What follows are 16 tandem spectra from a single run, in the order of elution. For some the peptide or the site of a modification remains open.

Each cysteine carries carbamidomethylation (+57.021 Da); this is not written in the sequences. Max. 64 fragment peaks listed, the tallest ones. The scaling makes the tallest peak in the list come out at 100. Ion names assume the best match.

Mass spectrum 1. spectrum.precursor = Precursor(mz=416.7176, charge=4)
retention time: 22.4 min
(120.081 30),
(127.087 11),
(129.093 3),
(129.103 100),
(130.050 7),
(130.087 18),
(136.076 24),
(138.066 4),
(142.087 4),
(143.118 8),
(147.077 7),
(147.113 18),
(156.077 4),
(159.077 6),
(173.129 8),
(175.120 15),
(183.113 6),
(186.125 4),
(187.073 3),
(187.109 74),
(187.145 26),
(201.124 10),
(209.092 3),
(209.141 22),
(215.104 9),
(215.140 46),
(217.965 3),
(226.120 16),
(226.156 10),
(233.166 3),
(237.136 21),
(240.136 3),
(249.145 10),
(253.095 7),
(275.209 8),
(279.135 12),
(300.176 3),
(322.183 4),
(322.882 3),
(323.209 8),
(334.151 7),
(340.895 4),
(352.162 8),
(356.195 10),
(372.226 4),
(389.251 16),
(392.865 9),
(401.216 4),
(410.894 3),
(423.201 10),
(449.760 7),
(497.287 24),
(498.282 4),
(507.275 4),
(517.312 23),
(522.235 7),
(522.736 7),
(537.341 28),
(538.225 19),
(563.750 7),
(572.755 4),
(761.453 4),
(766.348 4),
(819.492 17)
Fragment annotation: y(1) +K (147.113); y(2) +K (275.209); y(3) +N (389.251); y(7) (761.453); y(8)(2+) +H (449.760); y(8)(3+) (300.176); y(9)(2+) +D (507.275); b(2) +HV (237.136); b(3) +D (352.162); b(4) +A (423.201); b(5) +D (538.225); y(1)-18 (129.103); y(1)-17 (130.087); y(3)-17 (372.226); b(3)-18 (334.151); b(10)-18(2+) (522.235); b(11)-18(2+) (572.755); a(2) (209.141); b(10)-18(2+) isotope (522.736)
Putative peptide: HVDADLDHGTTLNKK (99%)
Modified residues: none
Elemental formula: C70H114N22O25
Precursor mass error: +5.2 ppm
Backbone bonds with an ion: 10 of 14
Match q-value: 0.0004
Cleavage: one end was not made by the enzyme
Residues the ladder does not order: H1-V2, G9-L12

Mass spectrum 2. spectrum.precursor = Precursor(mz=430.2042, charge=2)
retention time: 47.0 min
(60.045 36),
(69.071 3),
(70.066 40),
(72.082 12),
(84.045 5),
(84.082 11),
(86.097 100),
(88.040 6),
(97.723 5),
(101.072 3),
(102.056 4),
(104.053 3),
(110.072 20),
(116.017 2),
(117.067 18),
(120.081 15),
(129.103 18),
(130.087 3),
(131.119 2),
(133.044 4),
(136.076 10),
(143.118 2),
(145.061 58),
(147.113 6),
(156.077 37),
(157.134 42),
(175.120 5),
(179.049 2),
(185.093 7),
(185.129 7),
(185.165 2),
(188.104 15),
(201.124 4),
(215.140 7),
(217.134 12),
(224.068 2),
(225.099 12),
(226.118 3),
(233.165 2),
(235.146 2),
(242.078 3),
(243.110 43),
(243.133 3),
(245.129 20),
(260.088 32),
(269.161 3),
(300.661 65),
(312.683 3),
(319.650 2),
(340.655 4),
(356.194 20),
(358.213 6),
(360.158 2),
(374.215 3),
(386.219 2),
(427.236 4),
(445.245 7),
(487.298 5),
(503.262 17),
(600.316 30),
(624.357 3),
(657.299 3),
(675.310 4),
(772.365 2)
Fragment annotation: y(1) +H (156.077); y(2) +S (243.110); y(3) +I (356.194); y(4) +F (503.262); y(5) +P (600.316); y(5)(2+) (300.661); y(7) +GD (772.365); b(2) +SG (145.061); b(3) +D (260.088); y(2)-18 (225.099); b(3)-18 (242.078); a(1) (60.045); a(2) (117.067); IS internal (201.124); PF-28 internal (217.134); PF internal (245.129); PFI internal (358.213); DPF internal (360.158); PFIS internal (445.245); P immonium (70.066); L/I immonium (86.097); D immonium (88.040); H immonium (110.072); F immonium (120.081)
Putative peptide: SGDPFISH (99%)
Modified residues: none
Elemental formula: C38H54N10O13
Precursor mass error: +7.7 ppm
Backbone bonds with an ion: 7 of 7
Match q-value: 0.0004
Cleavage: one end was not made by the enzyme
Residues the ladder does not order: none

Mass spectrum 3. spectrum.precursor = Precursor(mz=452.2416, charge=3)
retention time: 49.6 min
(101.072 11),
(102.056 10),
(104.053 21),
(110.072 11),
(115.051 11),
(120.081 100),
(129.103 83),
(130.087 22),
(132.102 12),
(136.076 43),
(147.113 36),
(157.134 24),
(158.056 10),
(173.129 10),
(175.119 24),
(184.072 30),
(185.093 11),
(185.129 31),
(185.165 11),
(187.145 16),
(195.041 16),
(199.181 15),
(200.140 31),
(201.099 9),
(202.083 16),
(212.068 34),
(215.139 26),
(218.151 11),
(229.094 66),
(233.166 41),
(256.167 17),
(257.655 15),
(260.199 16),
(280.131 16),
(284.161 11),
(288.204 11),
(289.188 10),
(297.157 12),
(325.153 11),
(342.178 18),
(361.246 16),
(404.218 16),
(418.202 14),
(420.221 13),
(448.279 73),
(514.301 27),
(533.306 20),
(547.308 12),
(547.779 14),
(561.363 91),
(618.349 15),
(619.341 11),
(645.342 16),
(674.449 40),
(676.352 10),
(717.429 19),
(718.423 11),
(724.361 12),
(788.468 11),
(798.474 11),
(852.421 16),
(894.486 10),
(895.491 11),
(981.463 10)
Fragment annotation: y(1) +R (175.119); y(5) (724.361); y(6) +Q (852.421); y(7) +E (981.463); y(8)(2+) +L (547.779); y(6)-17(2+) (418.202); a(2) (233.166); Q immonium (101.072); E immonium (102.056); F immonium (120.081); Y immonium (136.076)
Putative peptide: FILEQEEYKR (80%); else NIIHGSDAVETAK (10%)

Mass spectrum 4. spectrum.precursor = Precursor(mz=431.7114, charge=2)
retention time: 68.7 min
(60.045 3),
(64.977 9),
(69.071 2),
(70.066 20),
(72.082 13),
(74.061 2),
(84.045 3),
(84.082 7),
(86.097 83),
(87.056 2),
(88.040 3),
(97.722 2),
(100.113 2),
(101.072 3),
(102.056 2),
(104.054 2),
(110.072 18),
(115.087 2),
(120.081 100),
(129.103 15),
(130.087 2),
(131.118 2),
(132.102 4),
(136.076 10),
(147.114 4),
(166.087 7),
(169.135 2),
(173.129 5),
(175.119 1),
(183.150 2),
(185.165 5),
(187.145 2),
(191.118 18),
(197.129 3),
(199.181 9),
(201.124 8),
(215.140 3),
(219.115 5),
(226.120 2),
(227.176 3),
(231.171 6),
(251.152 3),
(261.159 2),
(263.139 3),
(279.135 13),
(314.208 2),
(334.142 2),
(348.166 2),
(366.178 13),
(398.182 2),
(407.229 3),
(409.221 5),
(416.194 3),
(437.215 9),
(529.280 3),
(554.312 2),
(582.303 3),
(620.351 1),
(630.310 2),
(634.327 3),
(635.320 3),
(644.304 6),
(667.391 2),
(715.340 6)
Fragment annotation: y(2) +PY (279.135); y(3) +H (416.194); y(4) +I (529.280); y(5) +D (644.304); y(6) +A (715.340); b(2) +FA (219.115); b(3) +D (334.142); y(3)-18 (398.182); a(2) (191.118); IH internal (251.152); DIH internal (366.178); ADIH internal (437.215); P immonium (70.066); L/I immonium (86.097); D immonium (88.040); H immonium (110.072); F immonium (120.081); Y immonium (136.076)
Putative peptide: FADIHPY (60%); else anything else (40%)

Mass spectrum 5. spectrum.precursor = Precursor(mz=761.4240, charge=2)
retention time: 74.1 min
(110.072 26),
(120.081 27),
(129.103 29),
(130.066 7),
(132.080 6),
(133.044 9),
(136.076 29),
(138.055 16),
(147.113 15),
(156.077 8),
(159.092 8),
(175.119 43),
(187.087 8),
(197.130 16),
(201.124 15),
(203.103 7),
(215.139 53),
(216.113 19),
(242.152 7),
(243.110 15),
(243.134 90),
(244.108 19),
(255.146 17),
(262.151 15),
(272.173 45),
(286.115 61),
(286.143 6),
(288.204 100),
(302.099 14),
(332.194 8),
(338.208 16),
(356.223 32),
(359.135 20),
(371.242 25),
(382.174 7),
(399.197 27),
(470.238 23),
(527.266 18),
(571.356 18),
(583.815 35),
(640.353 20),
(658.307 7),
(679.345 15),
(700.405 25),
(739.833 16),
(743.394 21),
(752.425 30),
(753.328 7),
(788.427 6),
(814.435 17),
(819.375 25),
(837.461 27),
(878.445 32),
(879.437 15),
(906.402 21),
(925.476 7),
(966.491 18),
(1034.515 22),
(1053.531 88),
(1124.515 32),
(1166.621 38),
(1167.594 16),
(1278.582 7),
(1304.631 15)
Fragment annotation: y(1) +R (175.119); y(2) +P (272.173); y(3) +V (371.242); y(5) +TV (571.356); y(6) +E (700.405); y(7) +H (837.461); y(8) +E (966.491); y(9) +S (1053.531); y(9)(2+) (527.266); y(10) +L (1166.621); y(10)(2+) (583.815); y(11)(2+) +I (640.353); b(2) +EL (243.134); b(3) +I (356.223); y(2)-17 (255.146); b(3)-18 (338.208); b(9)-18 (1034.515); a(2) (215.139); precursor-18(2+) (752.425); VP internal (197.130); LS internal (201.124); H immonium (110.072)
Putative peptide: ELILSEHETVVPR (99%)
Modified residues: none
Elemental formula: C67H112N18O22
Precursor mass error: +8.9 ppm
Backbone bonds with an ion: 10 of 12
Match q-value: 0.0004
Cleavage: one end was not made by the enzyme
Residues the ladder does not order: E1-L2, T9-V10

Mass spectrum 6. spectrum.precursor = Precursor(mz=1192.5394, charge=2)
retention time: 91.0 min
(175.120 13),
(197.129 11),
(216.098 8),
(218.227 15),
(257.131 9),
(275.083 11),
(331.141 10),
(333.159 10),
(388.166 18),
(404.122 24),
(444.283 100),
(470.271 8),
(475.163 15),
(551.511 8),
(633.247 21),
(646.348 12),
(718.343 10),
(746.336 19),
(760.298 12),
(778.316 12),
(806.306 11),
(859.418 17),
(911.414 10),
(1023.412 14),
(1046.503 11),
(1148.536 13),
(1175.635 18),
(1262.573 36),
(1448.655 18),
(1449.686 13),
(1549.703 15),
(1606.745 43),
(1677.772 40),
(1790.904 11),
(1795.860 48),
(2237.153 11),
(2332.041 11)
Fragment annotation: y(4) (444.283); y(6) +SD (646.348); y(11) (1148.536); y(12) +N (1262.573); y(14) +SV (1448.655); y(15) +T (1549.703); y(16) +G (1606.745); y(17) +A (1677.772); b(8) (778.316); b(11) +GTS (1023.412); b(8)-18 (760.298); GGC internal (275.083); GCI internal (331.141); GGCI internal (388.166)
Putative peptide: GDFGGCIAGTSVNGANMESDPSIK (90%)
Modified residues: only the fixed ones
Elemental formula: C97H154N28O38S2
Precursor mass error: +9.3 ppm
Backbone bonds with an ion: 9 of 23
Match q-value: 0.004
Cleavage: one end was not made by the enzyme
Residues the ladder does not order: G1-I7, G14-E18, S19-D20, P21-K24

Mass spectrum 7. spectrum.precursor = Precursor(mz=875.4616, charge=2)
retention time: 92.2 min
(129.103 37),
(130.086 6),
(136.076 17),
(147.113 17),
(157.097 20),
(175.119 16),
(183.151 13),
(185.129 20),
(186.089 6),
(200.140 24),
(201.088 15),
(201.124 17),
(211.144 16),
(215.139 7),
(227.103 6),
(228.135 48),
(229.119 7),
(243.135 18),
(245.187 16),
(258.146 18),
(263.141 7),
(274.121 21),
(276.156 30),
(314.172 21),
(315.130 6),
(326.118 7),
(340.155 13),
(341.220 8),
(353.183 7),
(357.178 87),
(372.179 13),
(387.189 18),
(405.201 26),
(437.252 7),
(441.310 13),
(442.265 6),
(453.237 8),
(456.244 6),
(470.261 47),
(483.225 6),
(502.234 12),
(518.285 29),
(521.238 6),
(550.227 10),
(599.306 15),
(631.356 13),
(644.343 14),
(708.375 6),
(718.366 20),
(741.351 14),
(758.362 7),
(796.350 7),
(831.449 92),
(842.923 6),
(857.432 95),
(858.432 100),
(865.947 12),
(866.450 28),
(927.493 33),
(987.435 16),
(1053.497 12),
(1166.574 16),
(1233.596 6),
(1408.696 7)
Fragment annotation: y(1) +R (175.119); y(3) +YV (437.252); y(6) +DED (796.350); y(8) +EK (1053.497); y(9) +L (1166.574); y(11) +EI (1408.696); b(2) +QV (228.135); b(3) +I (341.220); b(4) +E (470.261); b(4)-17 (453.237); a(2) (200.140); a(4) (442.265); precursor-18(2+) (865.947); precursor-17(2+) (866.450); Y immonium (136.076)
Putative peptide: QVIEILEKDEDYVR picked at isotope +1 (98%)
Modified residues: none
Elemental formula: C77H125N19O27
Backbone bonds with an ion: 8 of 13
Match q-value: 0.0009
Residues the ladder does not order: Q1-V2, E7-K8, D9-D11, Y12-V13

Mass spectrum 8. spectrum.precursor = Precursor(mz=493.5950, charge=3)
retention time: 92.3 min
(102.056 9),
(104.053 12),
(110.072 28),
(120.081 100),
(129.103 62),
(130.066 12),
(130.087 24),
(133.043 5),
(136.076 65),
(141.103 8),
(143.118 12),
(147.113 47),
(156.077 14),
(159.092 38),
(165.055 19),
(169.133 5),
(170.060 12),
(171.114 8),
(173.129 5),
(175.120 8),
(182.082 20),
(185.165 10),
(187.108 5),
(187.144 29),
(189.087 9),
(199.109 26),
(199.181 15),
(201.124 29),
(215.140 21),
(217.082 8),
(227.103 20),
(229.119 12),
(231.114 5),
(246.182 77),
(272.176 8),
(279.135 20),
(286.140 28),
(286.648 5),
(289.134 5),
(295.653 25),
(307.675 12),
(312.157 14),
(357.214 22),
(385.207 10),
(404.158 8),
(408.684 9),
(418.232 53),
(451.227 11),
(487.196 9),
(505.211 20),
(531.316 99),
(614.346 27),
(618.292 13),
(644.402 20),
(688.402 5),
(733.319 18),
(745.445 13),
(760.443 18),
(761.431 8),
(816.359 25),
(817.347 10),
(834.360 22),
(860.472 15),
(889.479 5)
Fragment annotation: y(1) +K (147.113); y(2) +V (246.182); y(4) +GD (418.232); y(5) +L (531.316); y(6) +I (644.402); y(7) +T (745.445); y(8) +D (860.472); b(2) +CK (289.134); b(3) +D (404.158); b(4) +T (505.211); b(5) +I (618.292); b(6) +D (733.319); b(7) +T (834.360); y(1)-18 (129.103); y(1)-17 (130.087); b(4)-18 (487.196); b(7)-18 (816.359); b(7)-17 (817.347); b(7)-18(2+) (408.684); a(1) (133.043); LGD internal (286.140); LGDV internal (385.207)
Putative peptide: CKDTIDTILGDVK picked at isotope +1 (99%)
Modified residues: only the fixed ones
Elemental formula: C62H108N16O23S
Backbone bonds with an ion: 10 of 12
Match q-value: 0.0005
Residues the ladder does not order: C1-K2, G10-D11

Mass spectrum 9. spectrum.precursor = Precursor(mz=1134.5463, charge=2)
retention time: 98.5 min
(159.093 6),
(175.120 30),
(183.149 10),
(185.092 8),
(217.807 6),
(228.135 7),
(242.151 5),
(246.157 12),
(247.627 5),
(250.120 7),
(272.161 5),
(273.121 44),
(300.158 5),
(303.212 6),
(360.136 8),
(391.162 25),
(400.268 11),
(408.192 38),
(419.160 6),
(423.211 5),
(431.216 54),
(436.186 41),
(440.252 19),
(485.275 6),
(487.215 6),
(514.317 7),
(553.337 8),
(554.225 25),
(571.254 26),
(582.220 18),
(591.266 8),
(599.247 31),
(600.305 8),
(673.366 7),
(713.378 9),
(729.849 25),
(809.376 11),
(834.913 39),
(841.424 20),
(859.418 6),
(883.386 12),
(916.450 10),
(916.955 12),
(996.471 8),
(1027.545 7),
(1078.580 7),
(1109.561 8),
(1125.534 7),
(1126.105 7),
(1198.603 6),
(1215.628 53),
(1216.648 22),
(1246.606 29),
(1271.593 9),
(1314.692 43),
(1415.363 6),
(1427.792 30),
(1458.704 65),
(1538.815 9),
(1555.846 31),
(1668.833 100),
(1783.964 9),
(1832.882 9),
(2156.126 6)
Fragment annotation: y(1) +R (175.120); y(2) +A (246.157); y(5) +SEE (591.266); y(7) +YE (883.386); y(8) +I (996.471); y(9) +L (1109.561); y(10) +H (1246.606); y(12) +PD (1458.704); y(12)(2+) (729.849); y(14) +PL (1668.833); y(14)(2+) (834.913); y(15)(2+) +Y (916.450); b(3) +TGN (273.121); b(4) +Y (436.186); b(5) +Y (599.247); b(7) +PL (809.376); b(11) (1271.593); y(4)-17 (487.215); b(4)-17 (419.160); b(5)-17 (582.220); b(10)-17(2+) (571.254); a(4) (408.192); precursor-17(2+) (1125.534); PLPDHL internal (673.366); y(15)(2+) isotope (916.955)
Putative peptide: TGNYYPLPDHLIYESEEAR picked at isotope +1 (99%)
Modified residues: none
Elemental formula: C102H147N25O34
Backbone bonds with an ion: 11 of 18
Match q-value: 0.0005
Residues the ladder does not order: T1-N3, P6-L7, P8-D9, Y13-E14, S15-E17

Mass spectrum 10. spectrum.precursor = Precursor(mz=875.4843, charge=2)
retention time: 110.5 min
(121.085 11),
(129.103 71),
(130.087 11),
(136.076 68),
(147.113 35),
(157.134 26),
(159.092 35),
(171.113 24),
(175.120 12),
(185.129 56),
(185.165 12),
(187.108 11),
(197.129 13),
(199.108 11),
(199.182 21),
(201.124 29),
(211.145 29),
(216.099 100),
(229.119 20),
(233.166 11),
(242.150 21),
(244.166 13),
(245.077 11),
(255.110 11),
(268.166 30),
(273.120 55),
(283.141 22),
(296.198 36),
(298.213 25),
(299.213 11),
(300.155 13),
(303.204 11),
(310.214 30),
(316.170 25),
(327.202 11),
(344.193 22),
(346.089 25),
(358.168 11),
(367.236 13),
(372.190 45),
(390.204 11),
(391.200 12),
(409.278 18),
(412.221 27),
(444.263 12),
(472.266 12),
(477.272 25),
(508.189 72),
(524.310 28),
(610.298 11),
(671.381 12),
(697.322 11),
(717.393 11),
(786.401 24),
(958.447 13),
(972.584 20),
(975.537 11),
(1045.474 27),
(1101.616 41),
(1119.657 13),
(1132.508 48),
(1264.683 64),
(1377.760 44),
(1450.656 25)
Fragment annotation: y(1) +K (147.113); y(3) +GV (303.204); y(9) (972.584); y(10) +E (1101.616); y(11) +Y (1264.683); y(12) +L (1377.760); b(2) +NT (216.099); b(3) +G (273.120); b(4) +V (372.190); y(1)-18 (129.103); y(1)-17 (130.087); b(3)-18 (255.110); a(4) (344.193); Y immonium (136.076)
Putative peptide: NTGVLYESDIIQIGVK picked at isotope +1 (99%)
Modified residues: none
Elemental formula: C78H129N19O26
Backbone bonds with an ion: 8 of 15
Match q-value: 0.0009
Residues the ladder does not order: N1-T2, S8-I13, G14-V15

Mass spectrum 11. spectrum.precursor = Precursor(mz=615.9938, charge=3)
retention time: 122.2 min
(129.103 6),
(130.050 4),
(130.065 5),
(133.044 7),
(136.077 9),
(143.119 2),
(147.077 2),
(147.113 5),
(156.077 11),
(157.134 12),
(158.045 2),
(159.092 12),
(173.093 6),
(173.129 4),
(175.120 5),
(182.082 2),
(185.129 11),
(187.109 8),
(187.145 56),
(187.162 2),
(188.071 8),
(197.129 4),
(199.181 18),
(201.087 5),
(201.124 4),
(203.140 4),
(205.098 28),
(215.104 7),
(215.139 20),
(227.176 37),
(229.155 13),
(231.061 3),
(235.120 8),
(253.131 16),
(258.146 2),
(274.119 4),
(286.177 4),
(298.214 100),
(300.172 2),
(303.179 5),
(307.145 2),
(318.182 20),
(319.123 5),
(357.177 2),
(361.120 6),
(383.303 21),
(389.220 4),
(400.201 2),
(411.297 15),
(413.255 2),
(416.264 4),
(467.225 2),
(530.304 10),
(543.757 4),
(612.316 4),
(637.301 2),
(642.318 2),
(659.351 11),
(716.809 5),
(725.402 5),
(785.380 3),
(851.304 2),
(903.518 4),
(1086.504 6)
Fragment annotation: y(1) +R (175.120); y(2) +Q (303.179); y(3) +I (416.264); y(4) +N (530.304); y(5) +E (659.351); b(5) (612.316); b(6) +L (725.402); y(5)-17 (642.318)
Putative peptide: IFHVDLFDSLENIQR (90%)
Modified residues: none
Elemental formula: C84H128N22O25
Precursor mass error: +9.5 ppm
Backbone bonds with an ion: 7 of 14
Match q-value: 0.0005
Cleavage: one end was not made by the enzyme
Residues the ladder does not order: I1-D5, F7-L10

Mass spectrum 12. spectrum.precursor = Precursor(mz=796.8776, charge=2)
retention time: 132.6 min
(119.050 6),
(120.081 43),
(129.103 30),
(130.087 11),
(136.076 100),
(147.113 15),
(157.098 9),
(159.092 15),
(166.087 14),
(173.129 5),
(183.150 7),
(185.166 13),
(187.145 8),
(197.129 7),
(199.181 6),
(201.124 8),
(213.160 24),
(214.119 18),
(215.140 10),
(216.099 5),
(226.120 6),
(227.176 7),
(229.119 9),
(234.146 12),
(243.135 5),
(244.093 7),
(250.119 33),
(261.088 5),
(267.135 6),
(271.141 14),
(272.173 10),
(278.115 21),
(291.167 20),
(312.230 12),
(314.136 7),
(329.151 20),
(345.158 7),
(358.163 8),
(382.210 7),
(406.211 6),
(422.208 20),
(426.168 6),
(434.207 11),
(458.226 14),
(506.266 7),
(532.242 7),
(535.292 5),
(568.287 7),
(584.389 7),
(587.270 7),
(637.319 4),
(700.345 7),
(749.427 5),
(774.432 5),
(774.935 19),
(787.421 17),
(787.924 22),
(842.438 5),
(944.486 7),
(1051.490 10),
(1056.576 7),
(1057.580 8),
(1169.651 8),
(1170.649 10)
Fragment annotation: y(1) +F (166.087); y(2) +Y (329.151); b(2) +IT (215.140); b(4) +QD (458.226); b(9) (1051.490); y(3)-17 (426.168); b(2)-18 (197.129); a(2) (187.145); GVN internal (271.141); DLE internal (358.163); YGVN internal (434.207); F immonium (120.081); Y immonium (136.076)
Putative peptide: ITQDLEMYGVNYF (90%)
Modified residues: none
Elemental formula: C73H105N15O23S
Precursor mass error: +11.2 ppm
Backbone bonds with an ion: 5 of 12
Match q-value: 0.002
Cleavage: one end was not made by the enzyme
Residues the ladder does not order: I1-T2, Q3-D4, L5-G9, V10-N11

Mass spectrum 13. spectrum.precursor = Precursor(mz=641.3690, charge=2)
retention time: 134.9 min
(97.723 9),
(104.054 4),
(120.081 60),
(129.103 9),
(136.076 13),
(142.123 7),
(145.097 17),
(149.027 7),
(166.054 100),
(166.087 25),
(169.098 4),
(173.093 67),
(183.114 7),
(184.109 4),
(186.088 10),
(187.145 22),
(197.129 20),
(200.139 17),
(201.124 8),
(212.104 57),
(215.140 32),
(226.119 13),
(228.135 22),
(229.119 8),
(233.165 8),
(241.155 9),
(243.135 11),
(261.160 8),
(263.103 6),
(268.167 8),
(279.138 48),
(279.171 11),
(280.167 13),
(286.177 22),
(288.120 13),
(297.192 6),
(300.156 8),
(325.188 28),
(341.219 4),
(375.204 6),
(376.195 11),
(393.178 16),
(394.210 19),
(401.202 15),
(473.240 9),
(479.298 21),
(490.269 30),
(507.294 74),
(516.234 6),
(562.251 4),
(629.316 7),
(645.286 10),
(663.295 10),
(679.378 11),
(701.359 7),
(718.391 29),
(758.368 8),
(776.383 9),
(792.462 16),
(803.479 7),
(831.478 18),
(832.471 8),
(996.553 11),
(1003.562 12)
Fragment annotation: y(1) +F (166.087); y(2) +I (279.171); y(4) +PN (490.269); y(10) (996.553); b(2) +TA (173.093); b(3) +I (286.177); b(8) (679.378); b(9) +L (792.462); b(11) +PN (1003.562); y(2)-18 (261.160); y(3)-18 (375.204); y(4)-17 (473.240); b(3)-18 (268.167); a(2) (145.097); PAG internal (226.119); LPN internal (325.188); PAGPA internal (394.210); PAGPAL internal (507.294); F immonium (120.081)
Putative peptide: TAIPAGPALPNIF (99%)
Modified residues: none
Elemental formula: C61H96N14O16
Precursor mass error: +8.2 ppm
Backbone bonds with an ion: 6 of 12
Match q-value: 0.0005
Cleavage: one end was not made by the enzyme
Residues the ladder does not order: T1-A2, P4-A8, P10-N11

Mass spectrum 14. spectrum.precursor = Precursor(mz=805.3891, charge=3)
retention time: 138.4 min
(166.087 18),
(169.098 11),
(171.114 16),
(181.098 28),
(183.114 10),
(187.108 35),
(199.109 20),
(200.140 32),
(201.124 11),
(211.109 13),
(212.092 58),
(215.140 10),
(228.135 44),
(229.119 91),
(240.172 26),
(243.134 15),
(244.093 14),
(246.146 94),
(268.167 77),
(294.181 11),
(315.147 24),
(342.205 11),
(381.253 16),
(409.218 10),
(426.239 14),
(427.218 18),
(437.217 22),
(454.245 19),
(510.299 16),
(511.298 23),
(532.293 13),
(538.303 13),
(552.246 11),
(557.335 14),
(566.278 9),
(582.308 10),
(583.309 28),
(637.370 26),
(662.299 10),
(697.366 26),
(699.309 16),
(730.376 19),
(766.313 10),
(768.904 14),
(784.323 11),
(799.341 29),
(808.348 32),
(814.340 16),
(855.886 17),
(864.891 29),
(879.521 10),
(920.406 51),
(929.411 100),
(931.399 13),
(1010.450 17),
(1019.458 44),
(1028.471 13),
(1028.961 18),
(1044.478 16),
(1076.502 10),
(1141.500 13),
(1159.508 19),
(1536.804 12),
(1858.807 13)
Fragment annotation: none
Putative peptide: unassigned

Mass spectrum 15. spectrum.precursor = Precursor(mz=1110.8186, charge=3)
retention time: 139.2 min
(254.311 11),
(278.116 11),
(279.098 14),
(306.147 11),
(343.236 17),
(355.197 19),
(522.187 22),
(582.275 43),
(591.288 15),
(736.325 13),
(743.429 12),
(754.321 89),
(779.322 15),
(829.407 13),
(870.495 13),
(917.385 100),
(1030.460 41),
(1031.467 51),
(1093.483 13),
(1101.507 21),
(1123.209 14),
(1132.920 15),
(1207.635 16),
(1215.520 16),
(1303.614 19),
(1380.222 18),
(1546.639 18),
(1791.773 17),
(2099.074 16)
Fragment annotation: y(4) (582.275); y(6) +GD (754.321); y(7) +Y (917.385); y(8) +L (1030.460); y(9) +A (1101.507); y(13) (1546.639); b(5) (522.187); b(12) (1303.614); YN internal (278.116); DY internal (279.098); y(8) isotope (1031.467)
Putative peptide: GDYDAIIHVGDFAYNMDTDNALYGDEFMR picked at isotope +2 (60%); else GDYDAIIHVGDFAYN[+0.9840]MDTDNALYGDEFMR picked at isotope +1 (20%); else GDYDAIIHVGDFAYNMDTDN[+0.9840]ALYGDEFMR picked at isotope +1 (5%)

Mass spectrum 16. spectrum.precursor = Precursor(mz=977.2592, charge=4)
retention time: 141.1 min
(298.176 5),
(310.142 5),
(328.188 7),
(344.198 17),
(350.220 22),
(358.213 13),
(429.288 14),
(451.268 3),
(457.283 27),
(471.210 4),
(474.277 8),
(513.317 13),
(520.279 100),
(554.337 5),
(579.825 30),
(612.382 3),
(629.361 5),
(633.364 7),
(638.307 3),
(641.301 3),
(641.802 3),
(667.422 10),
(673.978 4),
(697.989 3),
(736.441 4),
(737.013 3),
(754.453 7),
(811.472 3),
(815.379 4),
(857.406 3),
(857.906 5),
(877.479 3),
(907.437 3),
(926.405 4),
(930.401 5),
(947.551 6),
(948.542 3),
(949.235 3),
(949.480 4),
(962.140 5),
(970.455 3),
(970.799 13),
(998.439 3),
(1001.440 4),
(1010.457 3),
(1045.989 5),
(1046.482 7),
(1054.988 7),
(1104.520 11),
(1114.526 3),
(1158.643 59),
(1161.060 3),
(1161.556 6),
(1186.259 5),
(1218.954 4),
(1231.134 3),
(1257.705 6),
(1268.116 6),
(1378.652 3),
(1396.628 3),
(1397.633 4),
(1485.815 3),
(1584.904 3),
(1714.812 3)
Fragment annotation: y(5) (513.317); y(6) +V (612.382); y(9) +PTH (947.551); y(9)(2+) (474.277); y(11) +PN (1158.643); y(11)(2+) (579.825); y(12) +V (1257.705); y(12)(2+) (629.361); y(14) +DL (1485.815); y(15) +V (1584.904); y(35)(3+) (1218.954); b(3) +IHV (350.220); b(4) +T (451.268); b(17)(2+) (926.405); b(20)(2+) +VSA (1054.988); b(21)(2+) +V (1104.520); b(22)(2+) +I (1161.060); b(24)(2+) +VD (1268.116); b(19)-18(2+) (1010.457); b(20)-18(2+) (1045.989); b(20)-17(2+) (1046.482); IVD internal (328.188); b(22)(2+) isotope (1161.556)
Putative peptide: IHVTFDDGDNISHDLGDVSAVIVDLVPNPTHVPIGAR picked at isotope +1 (90%)
Modified residues: none
Elemental formula: C172H270N48O56
Backbone bonds with an ion: 14 of 36
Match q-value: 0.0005
Residues the ladder does not order: I1-H2, F5-D17, V18-A20, P27-N28, P29-H31, P33-R37

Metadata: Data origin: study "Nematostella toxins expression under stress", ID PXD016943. Material from Nematostella vectensis was analysed. The study asks how abiotic stress affects venom (toxin) production in the sea anemone Nematostella vectensis from populations along a latitudinal cline. For proteomics, female polyps from a Massachusetts and a North Carolina population were exposed to a combined stress (heat, salinity, UV) or kept at control conditions, and their proteomes were compared by label-free quantification, with control and stress samples run in pairs and technical triplicates. Sample details: material: whole polyps (3 females pooled); strain: North Carolina population; treatment: control (20 °C, normal conditions). Proteins were proteolysed with trypsin. Tandem mass spectra were obtained on Q Exactive by means of HCD fragmentation.